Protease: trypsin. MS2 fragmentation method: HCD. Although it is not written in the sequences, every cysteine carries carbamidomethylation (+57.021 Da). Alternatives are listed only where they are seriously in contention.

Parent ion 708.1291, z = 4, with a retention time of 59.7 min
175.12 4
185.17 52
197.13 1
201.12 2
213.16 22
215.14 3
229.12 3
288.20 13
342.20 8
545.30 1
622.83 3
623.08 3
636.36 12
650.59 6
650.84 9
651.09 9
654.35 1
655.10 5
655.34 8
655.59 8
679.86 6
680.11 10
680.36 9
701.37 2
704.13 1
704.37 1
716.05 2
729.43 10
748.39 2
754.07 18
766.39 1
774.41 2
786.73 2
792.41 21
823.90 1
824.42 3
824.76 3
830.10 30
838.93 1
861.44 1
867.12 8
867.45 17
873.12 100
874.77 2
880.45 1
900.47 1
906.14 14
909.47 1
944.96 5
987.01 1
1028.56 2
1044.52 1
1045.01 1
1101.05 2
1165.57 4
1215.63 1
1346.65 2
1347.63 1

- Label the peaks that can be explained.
  175.12  y1+ +R
288.20  y2+ +L
545.30  y4+ +QE
729.43  y6+ +AL
636.36  y11++
774.41  y13++ +FE
838.93  y14++ +E
654.35  y16+++ +QR
716.05  y18+++ +GK
754.07  y19+++ +N
792.41  y20+++ +D
830.10  y21+++ +I
622.83  y21++++
873.12  y22+++ +E
906.14  y23+++ +V
679.86  y23++++
213.16  b2+ +LV
342.20  b3+ +E
185.17  a2+
201.12  int(VE-CO)
229.12  int(VE)
623.08  y21++++ M+1
680.11  y23++++ M+1
680.36  y23++++ M+2

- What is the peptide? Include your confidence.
  LVEIDNGKQREFESRLADALQELR
Probability correct: 99%